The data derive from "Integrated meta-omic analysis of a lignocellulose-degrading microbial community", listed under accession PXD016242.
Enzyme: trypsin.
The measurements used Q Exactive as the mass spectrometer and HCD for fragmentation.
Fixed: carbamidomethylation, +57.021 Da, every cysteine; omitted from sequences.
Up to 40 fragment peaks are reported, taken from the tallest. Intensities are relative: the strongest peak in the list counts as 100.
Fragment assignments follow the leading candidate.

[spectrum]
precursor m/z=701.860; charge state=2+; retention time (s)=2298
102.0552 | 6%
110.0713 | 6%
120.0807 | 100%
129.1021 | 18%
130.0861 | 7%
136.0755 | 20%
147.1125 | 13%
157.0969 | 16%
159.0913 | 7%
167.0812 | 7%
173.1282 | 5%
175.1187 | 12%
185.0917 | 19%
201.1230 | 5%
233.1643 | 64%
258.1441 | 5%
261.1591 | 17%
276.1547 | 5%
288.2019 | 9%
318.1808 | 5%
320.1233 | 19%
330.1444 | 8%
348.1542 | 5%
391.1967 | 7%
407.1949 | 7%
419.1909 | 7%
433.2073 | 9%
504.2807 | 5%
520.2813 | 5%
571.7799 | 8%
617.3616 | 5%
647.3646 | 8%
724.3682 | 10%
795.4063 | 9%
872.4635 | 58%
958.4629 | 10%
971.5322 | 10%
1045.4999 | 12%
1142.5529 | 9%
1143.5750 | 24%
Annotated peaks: y1 +K (147.1125); y2 +E (276.1547); y3 +M (407.1949); y4 +L (520.2813); y6 +GF (724.3682); y7 +A (795.4063); y8 +Y (958.4629); y9 +S (1045.4999); y10 +P (1142.5529); y10^2 (571.7799); b2 +FL (261.1591); y1-H2O (129.1021); y1-NH3 (130.0861); y2-H2O (258.1441); a2 (233.1643); int PS-CO (157.0969); int PS-H2O (167.0812); int PS (185.0917); int GFL (318.1808); int PSY-H2O (330.1444); int PSY (348.1542); int PSYA (419.1909); E immonium (102.0552); F immonium (120.0807); Y immonium (136.0755)
Best match: FLPSYAGFLMEK
Reliability: firm
Modified residues: none | Chemical formula: C68H99N13O17S | Calculated monoisotopic mass: 1401.7003 Da | Intensity explained: 67% | Backbone bonds with an ion: 9 of 11 | From protein: Phosphoglycerate kinase (pgk, B5Y8I0) | Protein positions: 163-174 | Residues whose order the peaks leave open: F1-L2, G7-F8